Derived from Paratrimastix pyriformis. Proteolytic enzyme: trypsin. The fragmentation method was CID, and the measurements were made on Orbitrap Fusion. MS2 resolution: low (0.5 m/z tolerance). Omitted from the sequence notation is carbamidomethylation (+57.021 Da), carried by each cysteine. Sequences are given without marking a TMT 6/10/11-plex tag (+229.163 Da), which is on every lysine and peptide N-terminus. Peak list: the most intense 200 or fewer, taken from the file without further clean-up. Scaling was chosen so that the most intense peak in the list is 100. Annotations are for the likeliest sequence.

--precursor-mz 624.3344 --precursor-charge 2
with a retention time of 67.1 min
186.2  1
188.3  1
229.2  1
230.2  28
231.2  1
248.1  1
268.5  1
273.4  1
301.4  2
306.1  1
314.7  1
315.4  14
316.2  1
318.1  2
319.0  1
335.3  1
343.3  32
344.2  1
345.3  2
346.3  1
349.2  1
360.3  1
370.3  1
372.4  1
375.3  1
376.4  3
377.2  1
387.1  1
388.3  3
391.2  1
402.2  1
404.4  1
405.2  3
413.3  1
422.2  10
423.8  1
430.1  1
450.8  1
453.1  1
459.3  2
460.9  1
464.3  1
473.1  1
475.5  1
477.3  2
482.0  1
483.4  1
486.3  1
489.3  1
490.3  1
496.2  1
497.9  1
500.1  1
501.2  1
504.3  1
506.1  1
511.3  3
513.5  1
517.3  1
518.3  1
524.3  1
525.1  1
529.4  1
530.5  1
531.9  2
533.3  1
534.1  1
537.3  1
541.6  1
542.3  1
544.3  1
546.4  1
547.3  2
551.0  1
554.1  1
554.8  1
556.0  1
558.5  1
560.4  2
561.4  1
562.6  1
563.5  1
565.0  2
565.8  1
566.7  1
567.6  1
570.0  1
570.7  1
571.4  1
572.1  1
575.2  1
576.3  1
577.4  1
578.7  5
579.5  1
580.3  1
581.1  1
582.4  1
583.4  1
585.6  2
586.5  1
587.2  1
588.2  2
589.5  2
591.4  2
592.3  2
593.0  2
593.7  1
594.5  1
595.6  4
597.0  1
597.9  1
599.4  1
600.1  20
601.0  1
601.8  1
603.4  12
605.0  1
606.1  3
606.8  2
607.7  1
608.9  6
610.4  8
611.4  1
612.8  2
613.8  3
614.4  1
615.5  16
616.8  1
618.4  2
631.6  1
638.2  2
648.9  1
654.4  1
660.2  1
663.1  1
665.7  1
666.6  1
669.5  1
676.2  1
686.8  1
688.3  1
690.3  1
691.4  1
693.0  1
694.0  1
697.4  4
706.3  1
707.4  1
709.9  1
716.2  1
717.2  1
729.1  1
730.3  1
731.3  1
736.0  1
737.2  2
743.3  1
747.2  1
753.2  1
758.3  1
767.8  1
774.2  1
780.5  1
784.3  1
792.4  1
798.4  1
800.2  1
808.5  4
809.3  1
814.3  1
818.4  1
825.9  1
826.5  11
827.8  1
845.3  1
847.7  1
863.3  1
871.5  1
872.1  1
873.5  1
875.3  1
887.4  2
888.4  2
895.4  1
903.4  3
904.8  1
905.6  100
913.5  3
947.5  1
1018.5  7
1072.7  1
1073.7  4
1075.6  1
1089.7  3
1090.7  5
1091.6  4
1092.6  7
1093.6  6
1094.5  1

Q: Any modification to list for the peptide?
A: Negative.

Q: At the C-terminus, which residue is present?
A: R = arginine.

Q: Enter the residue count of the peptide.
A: Number of residues: 9.

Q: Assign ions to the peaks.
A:
  422.2 y_3 +SCR
  638.2 y_5 +SE
  905.6 y_8 +PAV
  343.3 b_1 +L
  511.3 b_3 +PA
  610.4 b_4 +V
  697.4 b_5 +S
  826.5 b_6 +E
  913.5 b_7 +S
  1073.7 b_8 +C
  318.1 y_2-NH3
  405.2 y_3-NH3
  887.4 y_8-H2O
  315.4 a_1
  615.5 precursor-H2O++
  611.4 b_4 M+1

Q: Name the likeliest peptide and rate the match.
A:
#1 LPAVSESCR	99%

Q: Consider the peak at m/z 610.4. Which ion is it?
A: Peak at m/z 610.4, assigned b_4: the first 4 residues (LPAV), charge 1+.

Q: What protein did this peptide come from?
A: Pre-rRNA-processing protein RIX1 N-terminal domain-containing protein (PAPYR_251, A0ABQ8UVU8), residues 729 to 737.

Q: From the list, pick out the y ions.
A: y3, y5 and y8.

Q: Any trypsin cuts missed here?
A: None present.